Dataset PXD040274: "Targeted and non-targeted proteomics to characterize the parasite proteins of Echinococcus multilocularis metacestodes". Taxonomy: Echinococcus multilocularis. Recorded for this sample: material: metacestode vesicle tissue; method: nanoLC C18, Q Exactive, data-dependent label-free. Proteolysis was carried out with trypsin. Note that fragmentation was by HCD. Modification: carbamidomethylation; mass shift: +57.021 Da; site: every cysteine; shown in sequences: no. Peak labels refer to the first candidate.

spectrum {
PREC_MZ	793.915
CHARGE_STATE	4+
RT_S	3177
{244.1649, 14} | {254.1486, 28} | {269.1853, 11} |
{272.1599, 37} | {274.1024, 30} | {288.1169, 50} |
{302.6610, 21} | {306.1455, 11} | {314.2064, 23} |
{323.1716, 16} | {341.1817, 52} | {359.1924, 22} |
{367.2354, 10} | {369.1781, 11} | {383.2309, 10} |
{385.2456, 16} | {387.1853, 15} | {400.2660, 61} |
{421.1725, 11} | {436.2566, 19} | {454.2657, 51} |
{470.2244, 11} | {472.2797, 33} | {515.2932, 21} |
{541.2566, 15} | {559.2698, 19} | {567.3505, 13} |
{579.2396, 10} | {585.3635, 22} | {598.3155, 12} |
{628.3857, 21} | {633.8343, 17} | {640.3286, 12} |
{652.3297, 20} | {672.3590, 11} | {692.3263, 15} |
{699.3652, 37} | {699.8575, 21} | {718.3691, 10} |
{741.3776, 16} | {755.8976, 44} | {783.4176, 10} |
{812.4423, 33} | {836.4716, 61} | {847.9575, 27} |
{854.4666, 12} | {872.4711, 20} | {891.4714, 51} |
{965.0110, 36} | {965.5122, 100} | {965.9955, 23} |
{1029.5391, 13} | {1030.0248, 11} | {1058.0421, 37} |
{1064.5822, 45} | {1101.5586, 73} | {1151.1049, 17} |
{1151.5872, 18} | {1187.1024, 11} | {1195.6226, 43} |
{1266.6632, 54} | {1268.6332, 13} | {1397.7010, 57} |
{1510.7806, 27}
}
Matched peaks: y_2 (244.1649) | int. ISA-H2O (254.1486) | int. ISA (272.1599) | int. SGE (274.1024) | int. SEA (288.1169) | int. FSA (306.1455) | b_3 (314.2064) | int. SAIS (359.1924) | b_4-H2O (383.2309) | int. LISA (385.2456) | int. SEAV (387.1853) | y_3 (400.2660) | int. SGEF (421.1725) | b_5-H2O (454.2657) | b_5 (472.2797) | y_4 (515.2932) | b_6-H2O (567.3505) | b_6 (585.3635) | y_10 2+ (598.3155) | y_11 2+ (633.8343) | y_13 2+ (755.8976) | b_8-H2O (783.4176) | y_14 2+ (812.4423) | y_7 (836.4716) | y_15 2+ (847.9575) | b_9-H2O (854.4666) | b_9 (872.4711) | y_16 2+ (891.4714) | y_17 2+ (965.0110) | y_8 (965.5122) | y_18 2+ (1029.5391) | y_19 2+ (1058.0421) | y_9 (1064.5822) | y_20 2+ (1101.5586) | y_10 (1195.6226) | y_11 (1266.6632) | y_12 (1397.7010) | y_13 (1510.7806)
What it could be:
1. SLISAISEAVSGEFSALLMAMVEHAIDRPK: 99%
Formula: C139H230N36O44S2; Calculated mass: 3171.6308 Da; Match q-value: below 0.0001